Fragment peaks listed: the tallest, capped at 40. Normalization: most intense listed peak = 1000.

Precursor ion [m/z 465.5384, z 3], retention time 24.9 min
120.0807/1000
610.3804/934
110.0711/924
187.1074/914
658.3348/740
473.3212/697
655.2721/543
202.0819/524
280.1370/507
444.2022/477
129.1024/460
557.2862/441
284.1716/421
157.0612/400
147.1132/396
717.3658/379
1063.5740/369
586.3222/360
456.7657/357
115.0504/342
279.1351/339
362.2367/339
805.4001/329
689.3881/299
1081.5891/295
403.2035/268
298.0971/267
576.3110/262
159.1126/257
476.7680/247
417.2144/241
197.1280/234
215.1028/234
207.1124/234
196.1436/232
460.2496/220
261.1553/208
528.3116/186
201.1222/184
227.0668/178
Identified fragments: 147.1132: y1 +K; 284.1716: y2 +H; 444.2022: y3 +C[Carbamidomethyl]; 557.2862: y4 +I; 658.3348: y5 +T; 805.4001: y6 +F; 403.2035: y6++; 202.0819: b2 +SN; 129.1024: y1-H2O; 110.0711: immonium H; 120.0807: immonium F
Peptide call: SNEDGSFTIC[Carbamidomethyl]HK (prob. 99%)
Calculated monoisotopic mass: 1393.5932 Da | Matched intensity: 37% | Backbone bonds with an ion: 7 of 11 | Taxon: Homo sapiens | Precursor neutral mass: 1393.593 Da | Order not shown by the fragments: S1-N2, E3-S6

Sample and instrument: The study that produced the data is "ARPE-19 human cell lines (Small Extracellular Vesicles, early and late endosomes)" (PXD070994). Taxonomy: Homo sapiens. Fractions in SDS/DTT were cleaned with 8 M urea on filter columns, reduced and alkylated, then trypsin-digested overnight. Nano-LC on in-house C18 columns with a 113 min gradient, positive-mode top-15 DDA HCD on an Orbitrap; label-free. Recorded for this sample: strain: ARPE-19; material: small extracellular vesicles. Digestion enzyme: trypsin. Source instrument: Q Exactive HF.